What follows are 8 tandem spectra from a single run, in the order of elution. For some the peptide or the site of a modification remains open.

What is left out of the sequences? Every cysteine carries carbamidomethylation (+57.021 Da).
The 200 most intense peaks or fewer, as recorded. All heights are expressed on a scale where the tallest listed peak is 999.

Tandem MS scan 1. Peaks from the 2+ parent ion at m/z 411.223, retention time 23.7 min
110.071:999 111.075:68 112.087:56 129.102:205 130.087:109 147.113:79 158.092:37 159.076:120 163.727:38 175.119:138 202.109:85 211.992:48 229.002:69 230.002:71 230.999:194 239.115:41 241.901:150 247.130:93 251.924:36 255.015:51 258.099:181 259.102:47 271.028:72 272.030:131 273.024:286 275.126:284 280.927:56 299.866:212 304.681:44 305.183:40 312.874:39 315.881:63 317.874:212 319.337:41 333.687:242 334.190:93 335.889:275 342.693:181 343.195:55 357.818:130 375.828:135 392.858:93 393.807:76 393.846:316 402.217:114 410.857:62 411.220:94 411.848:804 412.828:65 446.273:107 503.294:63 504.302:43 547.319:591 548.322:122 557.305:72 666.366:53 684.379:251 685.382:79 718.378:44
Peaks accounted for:
Imm-H 110.07
Imm-H isotope 111.08
Imm-R-NH3 112.09
y1-NH3 158.09
y1 175.12
internal HT 239.12
a2 247.13
b2 275.13
y6-H2O 2+ 333.69
y6-H2O 2+ isotope 334.19
y6 2+ 342.69
y6 2+ isotope 343.20
prec-H2O 2+ 402.22
prec 2+ 411.22
y4 446.27
y5 547.32
y5 isotope 548.32
y6-H2O 666.37
y6 684.38
y6 isotope 685.38
Interpretation: HHTAVTR (65%) / something else (35%)

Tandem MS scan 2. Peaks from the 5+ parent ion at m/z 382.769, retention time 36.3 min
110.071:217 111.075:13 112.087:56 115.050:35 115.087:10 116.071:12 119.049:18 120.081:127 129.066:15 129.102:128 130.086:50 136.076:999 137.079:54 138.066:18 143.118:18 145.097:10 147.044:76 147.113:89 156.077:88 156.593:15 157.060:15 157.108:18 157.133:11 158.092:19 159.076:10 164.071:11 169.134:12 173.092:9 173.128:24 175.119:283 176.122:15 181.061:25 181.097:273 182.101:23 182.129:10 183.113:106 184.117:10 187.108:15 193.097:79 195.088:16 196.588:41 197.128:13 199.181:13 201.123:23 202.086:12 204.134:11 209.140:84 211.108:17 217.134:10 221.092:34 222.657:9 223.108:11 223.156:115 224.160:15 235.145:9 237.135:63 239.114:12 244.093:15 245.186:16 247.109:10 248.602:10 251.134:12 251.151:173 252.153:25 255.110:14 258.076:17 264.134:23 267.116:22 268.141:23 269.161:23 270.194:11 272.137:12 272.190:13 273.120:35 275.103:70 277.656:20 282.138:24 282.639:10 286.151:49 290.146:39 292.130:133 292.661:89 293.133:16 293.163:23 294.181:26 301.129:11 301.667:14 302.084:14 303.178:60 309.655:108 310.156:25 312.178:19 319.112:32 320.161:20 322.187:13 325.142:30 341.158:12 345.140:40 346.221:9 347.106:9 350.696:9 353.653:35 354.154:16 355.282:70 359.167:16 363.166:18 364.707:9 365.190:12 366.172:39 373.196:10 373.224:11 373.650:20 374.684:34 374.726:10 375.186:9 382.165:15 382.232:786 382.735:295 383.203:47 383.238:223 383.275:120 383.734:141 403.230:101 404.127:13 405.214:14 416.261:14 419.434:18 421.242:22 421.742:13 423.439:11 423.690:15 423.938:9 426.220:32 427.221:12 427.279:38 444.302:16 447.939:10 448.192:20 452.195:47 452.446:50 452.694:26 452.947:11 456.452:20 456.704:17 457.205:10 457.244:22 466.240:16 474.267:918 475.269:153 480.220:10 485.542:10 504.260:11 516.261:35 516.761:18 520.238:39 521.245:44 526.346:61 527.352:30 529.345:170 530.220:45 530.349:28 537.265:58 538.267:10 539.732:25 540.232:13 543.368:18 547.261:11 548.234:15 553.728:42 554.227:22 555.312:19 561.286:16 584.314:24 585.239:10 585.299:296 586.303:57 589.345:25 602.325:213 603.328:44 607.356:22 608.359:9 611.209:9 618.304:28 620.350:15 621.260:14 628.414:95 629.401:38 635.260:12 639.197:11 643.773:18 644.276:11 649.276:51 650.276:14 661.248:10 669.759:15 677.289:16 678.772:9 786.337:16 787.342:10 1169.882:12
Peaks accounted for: no assignments
Interpretation: unassigned

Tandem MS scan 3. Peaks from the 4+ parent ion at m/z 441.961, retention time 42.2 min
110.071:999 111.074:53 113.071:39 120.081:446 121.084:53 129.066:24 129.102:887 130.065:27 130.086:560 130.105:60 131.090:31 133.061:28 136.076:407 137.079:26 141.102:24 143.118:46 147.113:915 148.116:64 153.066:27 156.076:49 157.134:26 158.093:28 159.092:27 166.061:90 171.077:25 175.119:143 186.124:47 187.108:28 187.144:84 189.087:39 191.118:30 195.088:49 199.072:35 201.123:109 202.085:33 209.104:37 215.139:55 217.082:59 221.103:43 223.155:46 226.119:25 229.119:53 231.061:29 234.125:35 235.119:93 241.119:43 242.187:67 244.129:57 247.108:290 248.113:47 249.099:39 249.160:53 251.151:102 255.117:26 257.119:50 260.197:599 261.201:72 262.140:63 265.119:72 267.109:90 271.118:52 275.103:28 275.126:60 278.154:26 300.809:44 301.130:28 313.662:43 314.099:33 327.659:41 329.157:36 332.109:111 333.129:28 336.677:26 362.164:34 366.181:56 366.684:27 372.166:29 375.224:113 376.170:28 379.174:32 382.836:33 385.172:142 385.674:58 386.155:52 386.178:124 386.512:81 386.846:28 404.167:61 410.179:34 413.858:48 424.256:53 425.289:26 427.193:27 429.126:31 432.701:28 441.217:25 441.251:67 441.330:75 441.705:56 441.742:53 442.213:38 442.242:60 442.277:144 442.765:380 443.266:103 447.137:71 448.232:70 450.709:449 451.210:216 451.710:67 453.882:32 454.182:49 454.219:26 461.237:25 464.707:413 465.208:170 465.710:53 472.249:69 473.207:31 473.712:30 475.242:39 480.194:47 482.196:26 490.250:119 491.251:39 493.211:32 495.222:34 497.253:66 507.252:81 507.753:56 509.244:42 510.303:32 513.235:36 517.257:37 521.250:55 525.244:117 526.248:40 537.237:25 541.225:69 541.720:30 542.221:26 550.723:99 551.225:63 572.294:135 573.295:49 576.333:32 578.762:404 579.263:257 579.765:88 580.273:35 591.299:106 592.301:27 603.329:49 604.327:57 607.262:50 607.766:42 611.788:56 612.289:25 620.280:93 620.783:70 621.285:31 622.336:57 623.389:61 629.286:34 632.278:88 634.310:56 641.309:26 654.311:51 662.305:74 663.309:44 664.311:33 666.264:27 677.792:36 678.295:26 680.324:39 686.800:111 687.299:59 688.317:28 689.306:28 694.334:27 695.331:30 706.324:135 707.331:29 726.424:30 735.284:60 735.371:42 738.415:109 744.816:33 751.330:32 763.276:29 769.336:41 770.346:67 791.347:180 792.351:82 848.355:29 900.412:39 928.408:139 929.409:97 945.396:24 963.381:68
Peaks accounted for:
Imm-H 110.07
Imm-H isotope 111.07
y1-H2O 129.10
y1-NH3 130.09
y1-H2O isotope 130.11
y1-NH3 isotope 131.09
Imm-Y 136.08
Imm-Y isotope 137.08
y1 147.11
y1 isotope 148.12
internal DT-CO 189.09
internal DT-H2O 199.07
internal ID-CO 201.12
internal DT 217.08
internal IH-CO 223.16
internal ID 229.12
internal DD 231.06
y2-H2O 242.19
internal HE-H2O 249.10
internal IH 251.15
y2 260.20
y2 isotope 261.20
a2 265.12
internal HE 267.11
b2-H2O 275.10
internal HH 275.13
internal DTD-H2O 314.10
internal DTD 332.11
y3 375.22
internal HHE-H2O 386.16
internal HHE 404.17
internal DTDD 447.14
y11 3+ 453.88
y11 3+ isotope 454.22
b7-H2O 2+ 464.71
b7-H2O 2+ isotope 465.21
b7-H2O 2+ 2nd isotope 465.71
y4 490.25
y4 isotope 491.25
internal EHID 495.22
b8-H2O 2+ 521.25
b4-H2O 525.24
b4-H2O isotope 526.25
internal HHEH 541.23
b9-H2O 2+ 578.76
b9-H2O 2+ isotope 579.26
b9-H2O 2+ 2nd isotope 579.77
y5 591.30
y5 isotope 592.30
y10 2+ 611.79
y10 2+ isotope 612.29
b10-H2O 2+ 629.29
b5-H2O 662.31
b5-H2O isotope 663.31
b5-H2O 2nd isotope 664.31
b11-H2O 2+ 686.80
b11-H2O 2+ isotope 687.30
y6-H2O 688.32
y6-NH3 689.31
y6 706.32
y6 isotope 707.33
b6-H2O 791.35
b6-H2O isotope 792.35
b7-H2O 928.41
b7-H2O isotope 929.41
Interpretation: EYIHHEHIDTDDIK (99%)
Modified residues: none | Chemical formula: C77H113N21O27 | Explained intensity: 53% | Cleavages seen: 8 of 13 | Order not fixed by the main ion series: E1-I3, H5-I8

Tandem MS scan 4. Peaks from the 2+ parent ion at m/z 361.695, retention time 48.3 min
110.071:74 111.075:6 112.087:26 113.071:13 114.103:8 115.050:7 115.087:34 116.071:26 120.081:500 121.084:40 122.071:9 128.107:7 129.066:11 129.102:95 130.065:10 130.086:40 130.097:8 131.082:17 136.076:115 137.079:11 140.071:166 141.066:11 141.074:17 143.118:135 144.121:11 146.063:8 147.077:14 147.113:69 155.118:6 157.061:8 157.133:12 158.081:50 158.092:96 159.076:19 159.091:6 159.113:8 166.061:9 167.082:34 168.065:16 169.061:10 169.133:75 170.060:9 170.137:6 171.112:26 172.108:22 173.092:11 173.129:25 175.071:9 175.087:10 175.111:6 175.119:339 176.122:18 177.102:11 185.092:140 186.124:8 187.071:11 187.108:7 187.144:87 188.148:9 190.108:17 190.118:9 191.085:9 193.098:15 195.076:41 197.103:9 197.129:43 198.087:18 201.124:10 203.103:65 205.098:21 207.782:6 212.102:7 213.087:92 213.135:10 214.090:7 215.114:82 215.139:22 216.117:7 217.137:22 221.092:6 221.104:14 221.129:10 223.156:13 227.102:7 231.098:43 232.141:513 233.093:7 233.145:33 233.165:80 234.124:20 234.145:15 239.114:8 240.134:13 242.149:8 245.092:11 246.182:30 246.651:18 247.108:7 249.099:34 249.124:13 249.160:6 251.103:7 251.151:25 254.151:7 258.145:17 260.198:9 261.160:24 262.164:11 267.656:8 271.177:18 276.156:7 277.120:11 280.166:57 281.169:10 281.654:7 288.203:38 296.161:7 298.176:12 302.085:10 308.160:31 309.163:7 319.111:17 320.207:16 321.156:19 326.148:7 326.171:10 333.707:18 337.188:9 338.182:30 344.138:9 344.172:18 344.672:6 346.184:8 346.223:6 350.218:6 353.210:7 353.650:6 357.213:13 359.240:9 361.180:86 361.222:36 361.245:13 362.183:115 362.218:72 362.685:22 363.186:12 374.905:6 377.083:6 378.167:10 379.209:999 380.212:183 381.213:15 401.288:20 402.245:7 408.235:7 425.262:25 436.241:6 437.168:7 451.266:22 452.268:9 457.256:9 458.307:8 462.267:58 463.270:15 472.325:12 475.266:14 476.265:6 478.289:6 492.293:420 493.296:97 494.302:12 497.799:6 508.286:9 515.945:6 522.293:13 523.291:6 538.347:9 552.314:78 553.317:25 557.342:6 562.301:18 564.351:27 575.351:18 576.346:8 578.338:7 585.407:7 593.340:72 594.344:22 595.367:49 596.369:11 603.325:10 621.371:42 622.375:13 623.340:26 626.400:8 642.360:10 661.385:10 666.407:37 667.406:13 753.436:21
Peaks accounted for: no assignments
Interpretation: none found

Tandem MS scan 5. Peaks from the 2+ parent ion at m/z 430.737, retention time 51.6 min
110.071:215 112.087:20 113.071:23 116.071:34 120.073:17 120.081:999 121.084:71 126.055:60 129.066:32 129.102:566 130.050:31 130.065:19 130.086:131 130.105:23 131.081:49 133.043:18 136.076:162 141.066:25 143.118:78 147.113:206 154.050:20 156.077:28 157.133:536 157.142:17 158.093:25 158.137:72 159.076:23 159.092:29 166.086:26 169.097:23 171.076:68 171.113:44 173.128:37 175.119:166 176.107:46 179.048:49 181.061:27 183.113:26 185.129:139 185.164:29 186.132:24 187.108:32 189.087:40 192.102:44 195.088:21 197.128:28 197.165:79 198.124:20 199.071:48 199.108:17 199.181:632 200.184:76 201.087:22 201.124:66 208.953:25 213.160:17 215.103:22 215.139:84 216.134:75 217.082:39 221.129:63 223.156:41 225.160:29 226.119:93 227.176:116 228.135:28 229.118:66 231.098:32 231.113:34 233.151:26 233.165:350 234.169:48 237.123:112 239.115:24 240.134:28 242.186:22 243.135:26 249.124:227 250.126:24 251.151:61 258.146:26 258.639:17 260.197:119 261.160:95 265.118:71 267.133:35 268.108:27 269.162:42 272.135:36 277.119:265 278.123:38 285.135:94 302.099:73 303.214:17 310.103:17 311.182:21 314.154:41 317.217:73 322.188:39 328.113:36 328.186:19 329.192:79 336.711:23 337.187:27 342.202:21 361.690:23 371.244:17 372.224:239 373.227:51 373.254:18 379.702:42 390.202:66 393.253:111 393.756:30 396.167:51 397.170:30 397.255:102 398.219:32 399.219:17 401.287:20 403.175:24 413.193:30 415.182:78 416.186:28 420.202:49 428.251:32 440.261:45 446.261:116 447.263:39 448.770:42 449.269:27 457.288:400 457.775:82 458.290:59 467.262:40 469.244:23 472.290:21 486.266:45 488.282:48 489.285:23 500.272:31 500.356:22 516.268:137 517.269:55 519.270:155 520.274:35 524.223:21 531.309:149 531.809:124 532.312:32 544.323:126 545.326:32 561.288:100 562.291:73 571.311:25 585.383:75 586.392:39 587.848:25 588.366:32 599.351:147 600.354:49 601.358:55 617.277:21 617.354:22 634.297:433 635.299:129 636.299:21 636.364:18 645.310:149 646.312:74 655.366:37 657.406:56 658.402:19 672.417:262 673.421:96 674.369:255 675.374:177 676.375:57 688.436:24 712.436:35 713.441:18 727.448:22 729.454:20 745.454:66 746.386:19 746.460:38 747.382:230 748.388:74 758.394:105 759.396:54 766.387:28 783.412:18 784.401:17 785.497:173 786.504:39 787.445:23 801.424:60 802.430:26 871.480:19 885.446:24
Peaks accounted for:
Imm-R-NH3 112.09
y1-NH3 158.09
y1 175.12
a2 199.18
a2 isotope 200.18
b2 227.18
y2-NH3 272.14
b3 342.20
y3-NH3 403.18
y3 420.20
y4 519.27
y4 isotope 520.27
y5-NH3 617.28
y5 634.30
y5 isotope 635.30
y5 2nd isotope 636.30
y6 747.38
y6 isotope 748.39
Interpretation: ILDVMNR (80%) / something else (20%)
Apparently also in the isolation window: ESEALLEGHFR (3+), giving b2 217.08, y2 322.19, y4 516.27, y5 645.31, y6 758.39, y7 871.48

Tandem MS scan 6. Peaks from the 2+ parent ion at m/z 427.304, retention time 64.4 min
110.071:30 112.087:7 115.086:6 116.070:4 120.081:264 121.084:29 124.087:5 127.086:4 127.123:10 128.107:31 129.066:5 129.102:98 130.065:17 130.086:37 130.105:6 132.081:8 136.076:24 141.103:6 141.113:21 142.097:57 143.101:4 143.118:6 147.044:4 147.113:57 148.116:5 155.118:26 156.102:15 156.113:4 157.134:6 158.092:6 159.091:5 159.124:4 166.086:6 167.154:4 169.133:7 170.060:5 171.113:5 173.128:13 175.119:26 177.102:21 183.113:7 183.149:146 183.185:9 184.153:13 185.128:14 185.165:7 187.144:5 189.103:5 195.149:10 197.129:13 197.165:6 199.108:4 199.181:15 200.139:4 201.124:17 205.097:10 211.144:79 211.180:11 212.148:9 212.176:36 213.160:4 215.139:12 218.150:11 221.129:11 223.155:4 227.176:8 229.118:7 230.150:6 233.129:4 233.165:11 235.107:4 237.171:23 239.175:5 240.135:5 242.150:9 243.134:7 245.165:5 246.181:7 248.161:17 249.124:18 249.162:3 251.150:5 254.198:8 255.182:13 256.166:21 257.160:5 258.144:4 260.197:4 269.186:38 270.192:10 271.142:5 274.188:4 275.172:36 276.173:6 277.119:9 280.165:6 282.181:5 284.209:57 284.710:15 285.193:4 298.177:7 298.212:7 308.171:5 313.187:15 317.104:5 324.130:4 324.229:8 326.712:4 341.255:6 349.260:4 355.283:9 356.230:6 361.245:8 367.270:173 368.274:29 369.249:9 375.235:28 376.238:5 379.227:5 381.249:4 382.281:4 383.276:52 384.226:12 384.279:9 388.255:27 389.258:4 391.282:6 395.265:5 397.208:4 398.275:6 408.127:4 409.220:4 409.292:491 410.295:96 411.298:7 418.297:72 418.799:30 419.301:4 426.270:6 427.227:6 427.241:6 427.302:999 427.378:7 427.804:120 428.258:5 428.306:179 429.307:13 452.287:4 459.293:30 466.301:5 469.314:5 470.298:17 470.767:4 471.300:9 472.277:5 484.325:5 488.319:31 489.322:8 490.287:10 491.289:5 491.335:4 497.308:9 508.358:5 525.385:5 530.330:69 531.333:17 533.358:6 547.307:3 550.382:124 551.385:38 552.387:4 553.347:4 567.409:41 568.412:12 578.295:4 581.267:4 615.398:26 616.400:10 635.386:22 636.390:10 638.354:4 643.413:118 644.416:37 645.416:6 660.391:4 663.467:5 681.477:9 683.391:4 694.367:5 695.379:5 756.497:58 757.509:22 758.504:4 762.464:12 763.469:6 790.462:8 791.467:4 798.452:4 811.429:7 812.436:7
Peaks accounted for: no assignments
Interpretation: unidentified

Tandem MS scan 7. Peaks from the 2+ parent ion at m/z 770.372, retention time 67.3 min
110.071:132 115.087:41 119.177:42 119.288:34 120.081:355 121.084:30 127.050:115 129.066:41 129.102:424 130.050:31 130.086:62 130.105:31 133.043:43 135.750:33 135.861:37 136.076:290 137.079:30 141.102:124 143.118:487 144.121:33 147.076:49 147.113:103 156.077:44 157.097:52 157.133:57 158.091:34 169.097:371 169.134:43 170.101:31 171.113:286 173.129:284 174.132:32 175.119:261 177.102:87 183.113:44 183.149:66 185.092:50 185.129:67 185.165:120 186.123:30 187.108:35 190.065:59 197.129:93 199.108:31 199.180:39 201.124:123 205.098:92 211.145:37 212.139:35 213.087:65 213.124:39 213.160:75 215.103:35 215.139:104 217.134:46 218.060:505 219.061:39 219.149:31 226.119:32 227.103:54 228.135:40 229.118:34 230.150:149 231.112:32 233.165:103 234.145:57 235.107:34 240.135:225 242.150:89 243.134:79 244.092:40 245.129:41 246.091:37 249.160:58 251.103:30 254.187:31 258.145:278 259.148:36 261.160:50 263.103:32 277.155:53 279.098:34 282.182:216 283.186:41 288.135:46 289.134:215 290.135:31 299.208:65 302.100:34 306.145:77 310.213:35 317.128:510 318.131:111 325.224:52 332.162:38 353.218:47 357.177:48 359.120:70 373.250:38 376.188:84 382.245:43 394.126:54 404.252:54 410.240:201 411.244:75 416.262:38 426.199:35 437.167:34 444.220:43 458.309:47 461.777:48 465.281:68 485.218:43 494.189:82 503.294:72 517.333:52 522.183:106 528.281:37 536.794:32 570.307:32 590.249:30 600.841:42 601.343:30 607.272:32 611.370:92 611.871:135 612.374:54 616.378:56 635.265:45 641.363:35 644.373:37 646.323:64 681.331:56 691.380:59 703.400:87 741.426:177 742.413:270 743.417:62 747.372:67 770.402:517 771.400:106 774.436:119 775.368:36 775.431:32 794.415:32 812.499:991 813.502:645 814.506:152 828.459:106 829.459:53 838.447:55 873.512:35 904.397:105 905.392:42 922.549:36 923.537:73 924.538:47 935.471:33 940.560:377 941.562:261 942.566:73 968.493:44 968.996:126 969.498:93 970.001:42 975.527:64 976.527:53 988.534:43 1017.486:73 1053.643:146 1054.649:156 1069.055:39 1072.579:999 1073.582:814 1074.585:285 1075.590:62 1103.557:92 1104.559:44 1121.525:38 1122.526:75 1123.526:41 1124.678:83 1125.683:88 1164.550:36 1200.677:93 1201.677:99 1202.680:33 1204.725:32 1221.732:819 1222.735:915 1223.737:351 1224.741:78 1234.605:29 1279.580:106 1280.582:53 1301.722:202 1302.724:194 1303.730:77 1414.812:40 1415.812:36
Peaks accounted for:
Imm-F 120.08
Imm-F isotope 121.08
y1-H2O 129.10
y1-NH3 130.09
y1-H2O isotope 130.11
y1 147.11
a2 177.10
b2 205.10
y2 234.15
b3-H2O 288.14
b3 306.15
y4 404.25
y5 517.33
y7 703.40
y8 774.44
y9 873.51
y10 988.53
y11 1103.56
y11 isotope 1104.56
y12 1234.61
Interpretation: GFTMDDVAGELGISK (90%)
Modified residues: none | Chemical formula: C66H106N16O24S | Explained intensity: 8% | Cleavages seen: 11 of 14 | Order not fixed by the main ion series: G1-F2, G9-E10, G12-I13
Apparently also in the isolation window: GLSLGADDYITKPFSPGELVAR (3+), giving b2 171.11, y1 175.12, b3 258.15, y4 458.31, y6 644.37, y7 741.43, y8 828.46, y9 975.53, y10 1072.58, y11 1200.68, y12 1301.72, y13 1414.81

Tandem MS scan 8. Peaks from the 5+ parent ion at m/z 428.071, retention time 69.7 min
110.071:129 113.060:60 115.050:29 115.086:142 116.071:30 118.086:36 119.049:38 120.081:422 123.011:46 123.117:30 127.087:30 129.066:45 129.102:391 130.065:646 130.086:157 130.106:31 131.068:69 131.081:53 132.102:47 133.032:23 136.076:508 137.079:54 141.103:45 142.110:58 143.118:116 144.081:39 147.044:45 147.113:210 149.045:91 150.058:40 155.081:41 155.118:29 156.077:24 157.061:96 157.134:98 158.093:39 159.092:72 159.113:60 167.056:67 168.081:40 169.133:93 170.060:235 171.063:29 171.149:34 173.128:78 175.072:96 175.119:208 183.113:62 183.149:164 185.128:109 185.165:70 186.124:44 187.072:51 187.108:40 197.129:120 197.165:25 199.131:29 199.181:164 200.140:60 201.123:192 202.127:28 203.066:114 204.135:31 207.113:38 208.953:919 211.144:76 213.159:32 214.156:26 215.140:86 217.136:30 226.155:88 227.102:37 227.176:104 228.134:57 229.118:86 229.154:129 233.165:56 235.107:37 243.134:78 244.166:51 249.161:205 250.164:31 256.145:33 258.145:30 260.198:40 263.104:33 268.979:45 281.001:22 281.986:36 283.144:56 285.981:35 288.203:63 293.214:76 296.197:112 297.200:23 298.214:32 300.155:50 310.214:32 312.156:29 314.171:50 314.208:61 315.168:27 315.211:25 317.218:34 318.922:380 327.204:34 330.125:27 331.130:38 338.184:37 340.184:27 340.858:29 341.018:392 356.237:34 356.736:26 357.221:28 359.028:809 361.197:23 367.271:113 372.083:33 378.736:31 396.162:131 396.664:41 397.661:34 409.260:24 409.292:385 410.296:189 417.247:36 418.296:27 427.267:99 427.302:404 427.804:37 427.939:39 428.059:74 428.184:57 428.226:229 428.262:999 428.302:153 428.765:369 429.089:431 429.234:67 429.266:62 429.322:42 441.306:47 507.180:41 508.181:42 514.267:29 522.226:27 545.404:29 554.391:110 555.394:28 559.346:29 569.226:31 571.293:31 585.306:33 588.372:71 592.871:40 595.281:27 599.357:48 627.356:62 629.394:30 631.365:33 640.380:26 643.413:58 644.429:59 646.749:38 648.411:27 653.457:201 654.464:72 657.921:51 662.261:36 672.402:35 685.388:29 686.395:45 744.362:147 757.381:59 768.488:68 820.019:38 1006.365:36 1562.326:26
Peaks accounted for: no assignments
Interpretation: not identified

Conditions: Digested with trypsin. The instrument in this experiment was Orbitrap Exploris 480; ions were fragmented by HCD.